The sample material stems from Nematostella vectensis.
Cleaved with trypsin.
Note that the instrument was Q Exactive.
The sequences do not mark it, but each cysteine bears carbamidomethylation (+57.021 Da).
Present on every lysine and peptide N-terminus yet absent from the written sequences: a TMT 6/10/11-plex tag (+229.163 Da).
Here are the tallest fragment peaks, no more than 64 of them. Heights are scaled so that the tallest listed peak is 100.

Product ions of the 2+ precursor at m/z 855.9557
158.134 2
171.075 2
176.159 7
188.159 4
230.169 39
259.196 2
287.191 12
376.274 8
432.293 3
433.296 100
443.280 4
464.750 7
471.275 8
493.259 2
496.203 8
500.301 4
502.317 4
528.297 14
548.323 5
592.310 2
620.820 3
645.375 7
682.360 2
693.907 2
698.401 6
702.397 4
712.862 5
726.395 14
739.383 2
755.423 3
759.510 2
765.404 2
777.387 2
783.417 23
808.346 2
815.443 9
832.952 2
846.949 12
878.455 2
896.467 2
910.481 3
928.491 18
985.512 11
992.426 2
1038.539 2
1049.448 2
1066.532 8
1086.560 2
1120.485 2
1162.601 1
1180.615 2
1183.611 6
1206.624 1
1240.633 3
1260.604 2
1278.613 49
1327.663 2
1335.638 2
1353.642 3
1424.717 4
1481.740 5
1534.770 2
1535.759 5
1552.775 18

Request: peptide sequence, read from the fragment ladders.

The precursor at m/z 855.9557, charge 2+, has a neutral mass of 1709.897 Da.

Starting from water plus a proton (19.018), the y series reads from the C-terminus:
y1 376.274: +357.256 = K(+229.16)
y2 433.296: +57.022 = G
y3 548.323: +115.027 = D
y4 645.375: +97.052 = P
y5 702.397: +57.022 = G
y6 815.443: +113.046 = P(+15.99)
y7 928.491: +113.048 = P(+15.99)
y8 985.512: +57.021 = G
y9 1086.560: +101.048 = T
y10 1183.611: +97.051 = P
y11 1240.633: +57.022 = G
y12 1327.663: +87.030 = S
y13 1424.717: +97.054 = P
MH+ minus the last y ion: 286.19 = G with the terminal +229.16

From a start of one proton (1.007), the b ions read from the N-terminal end:
b1 287.191: +286.184 = G with the terminal +229.16
b3 471.275: +184.084 = possibly P + S (order not shown)
b4 528.297: +57.022 = G
b6 726.395: +198.098 = possibly P + T (order not shown)
b7 783.417: +57.022 = G
b8 896.467: +113.050 = P(+15.99)
b? 1066.532: +170.065 = a gap that this step does not resolve
b? 1278.613: +212.081 = possibly D + P (order not shown)
b? 1335.638: +57.025 = G
Delta (MH+ - H2O - last b): 357.26 = K(+229.16)

The spectrum matches GPSGPTGP[Oxidation]P[Oxidation]GPDGK, whose calculated mass is 1709.899 Da.

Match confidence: strong
Ions assigned: 171.075 -> internal GP[Oxidation], 230.169 -> tag ion, 259.196 -> a1, 287.191 -> b1, 376.274 -> y1, 433.296 -> y2, 443.280 -> a3, 464.750 -> y7++, 471.275 -> b3, 493.259 -> y8++, 496.203 -> internal P[Oxidation]P[Oxidation]GPD, 500.301 -> a4, 528.297 -> b4, 548.323 -> y3, 592.310 -> y10++, 620.820 -> y11++, 645.375 -> y4, 698.401 -> a6, 702.397 -> y5, 712.862 -> y13++, 726.395 -> b6, 755.423 -> a7, 765.404 -> b7-H2O, 783.417 -> b7, 815.443 -> y6, 846.949 -> parent-H2O++, 878.455 -> b8-H2O, 896.467 -> b8, 910.481 -> y7-H2O, 928.491 -> y7, 985.512 -> y8, 1038.539 -> a10, 1066.532 -> b10, 1086.560 -> y9, 1183.611 -> y10, 1240.633 -> y11, 1260.604 -> b12-H2O, 1278.613 -> b12, 1327.663 -> y12, 1335.638 -> b13, 1424.717 -> y13